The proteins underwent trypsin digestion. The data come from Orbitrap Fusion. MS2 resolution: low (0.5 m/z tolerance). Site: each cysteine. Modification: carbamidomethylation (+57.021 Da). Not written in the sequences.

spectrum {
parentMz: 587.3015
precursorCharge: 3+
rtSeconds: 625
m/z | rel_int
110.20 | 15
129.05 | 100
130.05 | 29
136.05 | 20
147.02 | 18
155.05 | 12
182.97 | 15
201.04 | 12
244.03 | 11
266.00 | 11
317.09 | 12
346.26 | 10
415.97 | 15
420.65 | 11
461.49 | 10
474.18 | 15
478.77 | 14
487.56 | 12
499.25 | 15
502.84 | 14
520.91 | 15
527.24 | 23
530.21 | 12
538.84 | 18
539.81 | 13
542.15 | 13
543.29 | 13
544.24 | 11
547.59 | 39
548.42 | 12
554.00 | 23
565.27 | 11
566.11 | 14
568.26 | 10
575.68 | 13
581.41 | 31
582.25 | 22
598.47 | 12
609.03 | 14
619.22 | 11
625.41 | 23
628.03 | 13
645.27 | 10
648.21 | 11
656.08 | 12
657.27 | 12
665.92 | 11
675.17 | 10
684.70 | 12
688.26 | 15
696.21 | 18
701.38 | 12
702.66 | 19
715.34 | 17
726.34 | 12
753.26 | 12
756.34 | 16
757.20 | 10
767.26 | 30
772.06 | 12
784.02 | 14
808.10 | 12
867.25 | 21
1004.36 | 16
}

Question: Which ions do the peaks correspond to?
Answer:
* 147.02 = y1 +K
* 753.26 = y6
* 867.25 = y7 +N
* 1004.36 = y8 +H
* 502.84 = y8^2
* 701.38 = y12^2
* 756.34 = b7
* 675.17 = b12^2
* 129.05 = y1-H2O
* 581.41 = prec-H2O^3
* 136.05 = Y immonium

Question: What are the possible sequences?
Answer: {"KVMNAIVHNNNNTYK": "99%"}

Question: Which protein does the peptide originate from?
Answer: Copia protein (GIP, P04146, Drosophila melanogaster), residues 193 to 207.

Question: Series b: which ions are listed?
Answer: b7 and b12.